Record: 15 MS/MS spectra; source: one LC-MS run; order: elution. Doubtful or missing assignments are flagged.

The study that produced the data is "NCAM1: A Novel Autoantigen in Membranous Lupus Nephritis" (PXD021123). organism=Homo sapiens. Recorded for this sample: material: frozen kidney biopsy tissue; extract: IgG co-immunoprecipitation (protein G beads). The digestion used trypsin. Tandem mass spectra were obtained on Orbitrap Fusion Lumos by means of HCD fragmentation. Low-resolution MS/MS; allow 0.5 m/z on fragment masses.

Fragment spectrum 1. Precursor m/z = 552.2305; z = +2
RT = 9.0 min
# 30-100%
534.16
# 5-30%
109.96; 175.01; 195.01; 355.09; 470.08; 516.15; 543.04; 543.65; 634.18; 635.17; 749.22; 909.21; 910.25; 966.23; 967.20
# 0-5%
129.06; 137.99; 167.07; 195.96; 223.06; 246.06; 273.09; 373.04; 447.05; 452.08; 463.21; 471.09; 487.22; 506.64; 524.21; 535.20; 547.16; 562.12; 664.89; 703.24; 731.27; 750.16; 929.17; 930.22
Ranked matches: {"HGC(cam)N(deam)SGSIDR": "confident"}
Formula: C41H66N16O18S
Calculated monoisotopic mass: 1102.4462 Da
Mass error: +0.2 ppm
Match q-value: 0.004
Peak assignments:
  167.07 a2
  175.01 y1
  195.01 b2
  273.09 y2-NH3
  355.09 b3
  452.08 b4-H2O
  470.08 b4
  471.09 b4 13C
  543.04 parent-H2O²⁺
  547.16 y5
  634.18 y6
  635.17 y6 13C
  731.27 y7-H2O
  749.22 y7
  750.16 y7 13C
  909.21 y8
  910.25 y8 13C
  929.17 b9
  930.22 b9 13C
  966.23 y9
  967.20 y9 13C

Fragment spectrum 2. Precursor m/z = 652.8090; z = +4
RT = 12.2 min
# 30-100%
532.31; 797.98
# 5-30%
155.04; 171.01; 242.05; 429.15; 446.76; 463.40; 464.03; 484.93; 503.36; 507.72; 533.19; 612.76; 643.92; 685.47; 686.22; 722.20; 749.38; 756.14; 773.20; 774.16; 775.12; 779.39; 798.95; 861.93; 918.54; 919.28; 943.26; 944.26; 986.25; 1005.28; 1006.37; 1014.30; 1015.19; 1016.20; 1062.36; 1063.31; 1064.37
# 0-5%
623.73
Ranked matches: {"GDRGENGSP(ox)GAPGAP(ox)GHP(ox)GPP(ox)GPVGPAGK": "doubtful", "GDRGENGSP(ox)GAPGAP(ox)GHP(ox)GP(ox)PGPVGPAGK": "doubtful"}
The site of the modification is ambiguous.
Peak assignments for the leading candidate:
  155.04 b2-H2O
  429.15 y5
  446.76 y10²⁺
  507.72 b11²⁺
  532.31 y18³⁺
  612.76 y21³⁺
  685.47 y15²⁺
  686.22 b7
  749.38 y17²⁺
  756.14 b8-NH3
  773.20 b8
  774.16 b8 13C
  797.98 y18²⁺
  861.93 y20²⁺
  918.54 y21²⁺
  943.26 b10
  986.25 a11
  1014.30 b11
  1015.19 b11 13C
  1062.36 y12
  1063.31 y12 13C

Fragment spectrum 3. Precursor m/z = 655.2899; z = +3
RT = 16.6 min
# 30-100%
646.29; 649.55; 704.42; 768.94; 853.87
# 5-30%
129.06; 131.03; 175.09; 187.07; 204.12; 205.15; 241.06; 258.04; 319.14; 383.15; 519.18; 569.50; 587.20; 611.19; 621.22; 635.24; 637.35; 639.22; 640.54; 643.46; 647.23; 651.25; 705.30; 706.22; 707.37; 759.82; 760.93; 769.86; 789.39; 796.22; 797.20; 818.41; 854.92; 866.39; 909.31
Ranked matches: {"QEAVEGGC(cam)SHLGQSYADR": "confident"}
Formula: C79H122N26O31S
Calculated monoisotopic mass: 1962.8490 Da
Mass error: -0.6 ppm
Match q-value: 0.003
Cleavage: one end was not made by the enzyme
Peak assignments:
  175.09 y1
  241.06 b2-NH3
  258.04 b2
  519.18 b10-H2O²⁺
  611.19 y5
  649.55 parent-H2O³⁺
  704.42 y13²⁺
  768.94 y14²⁺
  796.22 y7
  797.20 y7 13C
  818.41 y15²⁺
  853.87 y16²⁺
  909.31 y8

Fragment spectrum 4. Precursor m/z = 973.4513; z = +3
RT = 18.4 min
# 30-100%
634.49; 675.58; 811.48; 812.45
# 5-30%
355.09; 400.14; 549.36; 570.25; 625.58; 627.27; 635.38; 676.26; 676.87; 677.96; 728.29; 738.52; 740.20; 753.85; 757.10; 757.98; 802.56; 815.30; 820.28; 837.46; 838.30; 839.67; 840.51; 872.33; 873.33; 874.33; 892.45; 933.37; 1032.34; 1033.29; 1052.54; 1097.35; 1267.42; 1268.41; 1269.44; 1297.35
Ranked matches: {"GPTGSP(ox)GTSGPP(ox)GSAGPP(ox)GSP(ox)GPQGSTGPQGIR": "doubtful"}
Peak assignments:
  400.14 b5
  549.36 y11²⁺
  570.25 y5
  627.27 y6
  634.49 y13²⁺
  677.96 y14²⁺
  728.29 y7
  740.20 b9-H2O
  753.85 y16-H2O²⁺
  811.48 y17²⁺
  815.30 y8
  839.67 y18²⁺
  872.33 y9
  873.33 y9 13C
  1052.54 y23²⁺ or b25²⁺
  1097.35 y11
  1267.42 y13
  1268.41 y13 13C
  1297.35 b16

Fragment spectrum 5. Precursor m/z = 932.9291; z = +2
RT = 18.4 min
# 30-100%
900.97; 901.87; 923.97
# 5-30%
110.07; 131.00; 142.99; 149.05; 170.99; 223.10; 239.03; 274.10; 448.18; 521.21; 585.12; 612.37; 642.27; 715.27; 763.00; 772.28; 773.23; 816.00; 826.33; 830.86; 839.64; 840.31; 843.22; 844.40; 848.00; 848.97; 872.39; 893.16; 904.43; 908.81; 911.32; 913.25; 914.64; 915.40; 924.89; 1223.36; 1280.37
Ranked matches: {"GP(ox)P(ox)GPM(ox)GPP(ox)GLAGPP(ox)GESGR": "doubtful", "GP(ox)P(ox)GP(ox)MGPP(ox)GLAGPP(ox)GESGR": "doubtful"}
The site of the modification is ambiguous.
Peak assignments for the leading candidate:
  142.99 a2
  170.99 b2
  448.18 y4
  585.12 b6
  612.37 y13²⁺
  642.27 b7
  715.27 y7
  763.00 y16²⁺
  772.28 y8
  773.23 y8 13C
  826.33 y9-NH3
  843.22 y9
  848.00 y18²⁺
  904.43 y19²⁺
  923.97 parent-H2O²⁺
  1223.36 y13

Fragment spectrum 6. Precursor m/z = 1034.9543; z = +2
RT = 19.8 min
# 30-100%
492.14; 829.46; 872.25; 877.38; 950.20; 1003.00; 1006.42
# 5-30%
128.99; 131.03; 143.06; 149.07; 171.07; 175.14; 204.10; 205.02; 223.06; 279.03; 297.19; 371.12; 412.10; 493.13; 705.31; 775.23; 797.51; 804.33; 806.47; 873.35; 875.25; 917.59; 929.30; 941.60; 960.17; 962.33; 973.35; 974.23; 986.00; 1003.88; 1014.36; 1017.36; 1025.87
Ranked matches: {"GP(ox)P(ox)GAP(ox)GEM(ox)GPQGPPGEP(ox)GFR": "doubtful"}
Peak assignments:
  143.06 a2
  171.07 b2
  175.14 y1
  412.10 b5
  492.14 y4
  493.13 y4 13C
  775.23 y7
  829.46 y16²⁺
  872.25 y8
  873.35 y8 13C
  929.30 y9
  950.20 y19²⁺
  1006.42 y20²⁺
  1025.87 parent-H2O²⁺

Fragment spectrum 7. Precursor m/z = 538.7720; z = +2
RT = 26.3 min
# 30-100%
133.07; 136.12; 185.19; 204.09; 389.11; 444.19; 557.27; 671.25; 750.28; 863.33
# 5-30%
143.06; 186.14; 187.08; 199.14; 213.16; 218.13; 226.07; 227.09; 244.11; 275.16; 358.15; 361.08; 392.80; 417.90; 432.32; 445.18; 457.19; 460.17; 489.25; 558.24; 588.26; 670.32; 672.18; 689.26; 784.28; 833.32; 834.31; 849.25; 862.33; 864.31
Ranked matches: {"NEGGFQSIPK": "confident"}
Formula: C47H73N13O16
Calculated monoisotopic mass: 1075.5298 Da
Mass error: -0.3 ppm
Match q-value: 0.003
Cleavage: one end was not made by the enzyme
Peak assignments:
  226.07 b2-H2O or y2-H2O
  227.09 y2-NH3 or b2-NH3
  244.11 y2 or b2
  358.15 b4
  389.11 y7²⁺
  444.19 y4
  445.18 y4 13C
  833.32 b8 or y8

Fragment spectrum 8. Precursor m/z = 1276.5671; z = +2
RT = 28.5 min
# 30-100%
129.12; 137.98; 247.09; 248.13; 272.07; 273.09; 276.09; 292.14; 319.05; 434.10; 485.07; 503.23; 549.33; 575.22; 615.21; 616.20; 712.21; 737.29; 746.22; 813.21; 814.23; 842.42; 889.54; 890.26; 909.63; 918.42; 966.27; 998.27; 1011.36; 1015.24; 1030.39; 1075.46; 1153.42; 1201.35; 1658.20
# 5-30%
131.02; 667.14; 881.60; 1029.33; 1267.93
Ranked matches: {"VFKQYANDNGVDGEW(ox)TYDDATK": "fairly confident"}
Formula: C112H158N28O41
Calculated monoisotopic mass: 2551.1139 Da
Mass error: +2.2 ppm
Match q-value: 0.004
Peak assignments:
  247.09 b2
  248.13 y2
  319.05 y3
  434.10 y4
  503.23 b4
  549.33 y5
  667.14 b12-H2O²⁺
  712.21 y6
  737.29 b6
  813.21 y7
  814.23 y7 13C
  966.27 b8
  1015.24 y8
  1153.42 y20²⁺
  1201.35 y10

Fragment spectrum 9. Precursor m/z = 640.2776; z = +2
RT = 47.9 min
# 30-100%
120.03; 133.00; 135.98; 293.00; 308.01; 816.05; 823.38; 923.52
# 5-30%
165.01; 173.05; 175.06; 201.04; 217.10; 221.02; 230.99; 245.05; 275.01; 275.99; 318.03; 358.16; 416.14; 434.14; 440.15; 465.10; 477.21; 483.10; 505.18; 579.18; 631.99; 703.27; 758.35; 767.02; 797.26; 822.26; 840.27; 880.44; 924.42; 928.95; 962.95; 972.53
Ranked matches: {"FSTM(ox)PFLFC(cam)N": "fairly confident"}
Formula: C59H82N12O16S2
Calculated monoisotopic mass: 1278.5413 Da
Mass error: -0.5 ppm
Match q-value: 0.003
Cleavage: one end was not made by the enzyme
Peak assignments:
  133.00 y1
  217.10 b2-H2O
  275.01 y2-H2O
  275.99 y2-NH3
  293.00 y2
  308.01 a3
  318.03 b3-H2O
  440.15 y3
  465.10 b4-H2O
  483.10 b4
  797.26 y6
  822.26 b7-H2O
  840.27 b7

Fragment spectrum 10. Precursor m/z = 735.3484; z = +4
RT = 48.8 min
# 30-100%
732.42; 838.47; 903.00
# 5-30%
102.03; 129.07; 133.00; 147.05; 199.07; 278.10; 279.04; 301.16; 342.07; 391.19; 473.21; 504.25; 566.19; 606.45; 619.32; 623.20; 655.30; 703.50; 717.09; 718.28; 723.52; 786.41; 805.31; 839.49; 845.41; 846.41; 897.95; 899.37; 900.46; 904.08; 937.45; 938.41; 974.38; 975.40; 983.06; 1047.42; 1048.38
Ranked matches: {"GPEGPQGPPGHQGPP(ox)GPDEC(cam)EILDIIMK": "doubtful", "GPEGPQGPP(ox)GHQGPPGPDEC(cam)EILDIIMK": "doubtful", "GPEGPQGPPGHQGP(ox)PGPDEC(cam)EILDIIMK": "doubtful"}
The site of the modification is ambiguous.
Peak assignments for the leading candidate:
  129.07 y1-H2O
  147.05 y1
  278.10 y2
  391.19 y3
  504.25 y4
  566.19 b6
  619.32 y5
  623.20 b7
  723.52 b16-H2O²⁺
  732.42 y6
  838.47 b18²⁺
  845.41 y7
  903.00 b19²⁺
  983.06 b20²⁺
  1047.42 b21²⁺

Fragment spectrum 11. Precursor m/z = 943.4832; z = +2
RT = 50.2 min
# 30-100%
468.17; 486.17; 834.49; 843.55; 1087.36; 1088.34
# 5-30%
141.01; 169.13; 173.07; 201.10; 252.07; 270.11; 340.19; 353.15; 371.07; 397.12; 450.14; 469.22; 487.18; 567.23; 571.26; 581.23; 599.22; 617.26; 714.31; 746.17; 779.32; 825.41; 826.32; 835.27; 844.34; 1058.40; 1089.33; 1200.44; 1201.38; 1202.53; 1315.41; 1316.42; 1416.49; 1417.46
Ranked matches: {"SLPATTDLPEFFVASYK": "confident"}
Formula: C89H132N18O27
Calculated monoisotopic mass: 1884.9509 Da
Mass error: +0.5 ppm
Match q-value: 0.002
Cleavage: one end was not made by the enzyme
Peak assignments:
  173.07 a2
  201.10 b2
  270.11 a3
  397.12 y3
  450.14 y4-H2O
  468.17 y4
  469.22 y4 13C
  567.23 y5
  571.26 b6
  714.31 y6
  834.49 y15-H2O²⁺
  843.55 y15²⁺
  1087.36 y9
  1088.34 y9 13C
  1200.44 y10
  1201.38 y10 13C
  1315.41 y11
  1316.42 y11 13C
  1416.49 y12
  1417.46 y12 13C

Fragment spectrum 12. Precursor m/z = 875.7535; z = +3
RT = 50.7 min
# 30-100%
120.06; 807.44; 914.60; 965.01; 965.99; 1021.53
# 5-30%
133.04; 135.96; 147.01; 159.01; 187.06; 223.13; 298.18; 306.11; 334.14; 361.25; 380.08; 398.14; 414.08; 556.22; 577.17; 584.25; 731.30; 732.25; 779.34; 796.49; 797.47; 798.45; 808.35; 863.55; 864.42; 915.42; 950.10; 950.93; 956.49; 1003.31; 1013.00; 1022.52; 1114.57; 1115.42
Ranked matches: {"YSFWLTTIPEQSFQGSPSADTLK with a sodium ion in place of a proton (+21.982 Da) (unlocalised)": "tentative"}
Peak assignments:
  120.06 imm(F)
  135.96 imm(Y)
  147.01 y1
  159.01 imm(W)
  223.13 a2
  361.25 y3
  380.08 b3-H2O
  398.14 b3
  556.22 a4
  584.25 b4
  731.30 y7
  732.25 y7 13C
  798.45 b6
  807.44 y15²⁺
  914.60 y17²⁺
  965.01 y18²⁺
  1003.31 y10
  1021.53 y19²⁺
  1114.57 y20²⁺

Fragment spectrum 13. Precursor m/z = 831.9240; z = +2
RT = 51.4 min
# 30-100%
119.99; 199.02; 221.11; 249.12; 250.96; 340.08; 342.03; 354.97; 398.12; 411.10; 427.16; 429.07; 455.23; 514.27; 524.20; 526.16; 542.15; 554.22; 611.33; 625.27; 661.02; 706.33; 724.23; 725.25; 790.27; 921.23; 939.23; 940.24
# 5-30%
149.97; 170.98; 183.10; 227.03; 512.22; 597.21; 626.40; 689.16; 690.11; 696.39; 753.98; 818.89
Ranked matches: {"VVAQGVGIPEDSIFTM": "confident"}
Formula: C74H119N17O24S
Calculated monoisotopic mass: 1661.8335 Da
Mass error: -0.0 ppm
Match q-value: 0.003
Cleavage: one end was not made by the enzyme
Peak assignments:
  119.99 imm(F)
  149.97 y1
  170.98 a2
  199.02 b2
  250.96 y2
  398.12 y3 or b4
  455.23 b5
  554.22 b6
  611.33 b7
  696.39 a8
  724.23 b8
  725.25 b8 13C
  939.23 y8
  940.24 y8 13C

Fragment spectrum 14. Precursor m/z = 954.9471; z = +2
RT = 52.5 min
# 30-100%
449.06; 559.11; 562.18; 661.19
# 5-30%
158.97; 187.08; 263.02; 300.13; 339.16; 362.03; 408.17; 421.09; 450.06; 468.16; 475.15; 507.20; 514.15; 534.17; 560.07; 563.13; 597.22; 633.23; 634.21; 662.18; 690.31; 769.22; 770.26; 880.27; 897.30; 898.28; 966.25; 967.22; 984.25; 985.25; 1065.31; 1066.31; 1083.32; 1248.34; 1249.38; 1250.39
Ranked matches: {"M(ox)DWLVPATC(cam)EPIQSVF": "leaning"}
Peak assignments:
  158.97 imm(W)
  263.02 b2
  421.09 a3
  449.06 b3
  450.06 b3 13C
  534.17 a4
  562.18 b4
  563.13 b4 13C
  633.23 a5
  661.19 b5
  662.18 b5 13C
  690.31 y6

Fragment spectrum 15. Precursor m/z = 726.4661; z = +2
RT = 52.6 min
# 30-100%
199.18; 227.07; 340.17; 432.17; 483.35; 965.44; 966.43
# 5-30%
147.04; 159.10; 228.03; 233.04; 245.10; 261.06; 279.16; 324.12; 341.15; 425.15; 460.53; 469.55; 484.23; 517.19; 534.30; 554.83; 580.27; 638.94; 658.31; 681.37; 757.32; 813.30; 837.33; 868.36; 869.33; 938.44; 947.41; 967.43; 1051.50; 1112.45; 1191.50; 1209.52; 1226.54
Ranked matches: {"IILFPPLLIPTSK": "confident"}
Formula: C73H122N14O16
Calculated monoisotopic mass: 1450.9163 Da
Mass error: +0.9 ppm
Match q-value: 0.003
Cleavage: one end was not made by the enzyme
Peak assignments:
  147.04 y1
  199.18 a2
  227.07 b2
  340.17 b3
  432.17 y4
  483.35 y9²⁺
  658.31 y6
  681.37 b6
  868.36 y8
  869.33 y8 13C
  947.41 y9-H2O
  965.44 y9
  966.43 y9 13C
  1112.45 y10